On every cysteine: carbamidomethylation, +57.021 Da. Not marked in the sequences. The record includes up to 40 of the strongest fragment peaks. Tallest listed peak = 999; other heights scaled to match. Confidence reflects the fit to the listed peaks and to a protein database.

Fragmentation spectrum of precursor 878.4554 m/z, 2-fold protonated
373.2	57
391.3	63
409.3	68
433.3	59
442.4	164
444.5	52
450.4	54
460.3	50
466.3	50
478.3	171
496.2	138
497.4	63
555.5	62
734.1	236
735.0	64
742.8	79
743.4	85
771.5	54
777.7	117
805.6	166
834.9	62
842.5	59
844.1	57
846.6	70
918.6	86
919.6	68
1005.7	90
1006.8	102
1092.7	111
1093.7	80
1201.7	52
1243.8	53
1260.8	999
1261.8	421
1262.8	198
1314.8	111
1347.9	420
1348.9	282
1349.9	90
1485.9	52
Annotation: b4-18 391.3; b4 409.3; y4 442.4; b5-18 478.3; b5 496.2; y5 555.5; y14-18^2+ 734.1; y15-18^2+ 777.7; y7 805.6; y8 918.6; y9 1005.7; y10 1092.7; y10 M+1 1093.7; b12 1201.7; y12-17 1243.8; y12 1260.8; y12 M+1 1261.8; b13 1314.8; y13 1347.9; y13 M+1 1348.9
Assignment: SPSHSPASSISYIGPIR
Certainty: 99%
Mods: none
Chemical formula: C77H122N22O25
Mass error: +0.6 ppm
Share of listed intensity explained: 73%
Taxon: Sus scrofa
Measured neutral mass: 1754.896 Da

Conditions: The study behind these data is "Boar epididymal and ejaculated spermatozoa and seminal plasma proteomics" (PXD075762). Taxonomy: Sus scrofa domesticus. Experimental condition: strain: Pietrain; material: epididymal spermatozoa; health: mature fertile; fraction: gel band 15; extract: SDS extraction, SDS-PAGE in-gel tryptic digest. The digestion used trypsin. Acquisition: CID on LTQ Orbitrap Velos. Fragments were measured at unit resolution, so match them within 0.5 m/z.